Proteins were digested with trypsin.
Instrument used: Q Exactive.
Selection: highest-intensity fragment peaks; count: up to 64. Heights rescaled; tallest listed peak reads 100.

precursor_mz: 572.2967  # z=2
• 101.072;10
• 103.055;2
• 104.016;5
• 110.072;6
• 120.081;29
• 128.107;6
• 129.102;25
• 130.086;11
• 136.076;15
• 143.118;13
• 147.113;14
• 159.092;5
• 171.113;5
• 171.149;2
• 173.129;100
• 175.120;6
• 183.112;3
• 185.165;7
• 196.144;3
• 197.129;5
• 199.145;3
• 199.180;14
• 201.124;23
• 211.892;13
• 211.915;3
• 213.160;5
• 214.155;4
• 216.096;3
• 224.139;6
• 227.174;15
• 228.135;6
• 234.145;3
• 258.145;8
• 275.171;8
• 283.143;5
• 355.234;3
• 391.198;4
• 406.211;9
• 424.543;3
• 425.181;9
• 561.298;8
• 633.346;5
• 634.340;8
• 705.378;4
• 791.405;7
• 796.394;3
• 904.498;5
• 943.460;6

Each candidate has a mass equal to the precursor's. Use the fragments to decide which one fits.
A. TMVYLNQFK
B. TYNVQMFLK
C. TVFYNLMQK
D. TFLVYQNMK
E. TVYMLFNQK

C: TVFYNLMQK.

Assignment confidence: 0.99
Ions assigned: 101.072 [immonium Q], 120.081 [immonium F], 129.102 [y1-H2O], 130.086 [y1-NH3], 136.076 [immonium Y], 147.113 [y1], 173.129 [a2], 183.112 [b2-H2O], 201.124 [b2], 228.135 [int. NL], 258.145 [y2-NH3], 275.171 [y2], 391.198 [int. YNL], 406.211 [y3], 425.181 [int. FYN], 633.346 [y5], 796.394 [y6], 943.460 [y7]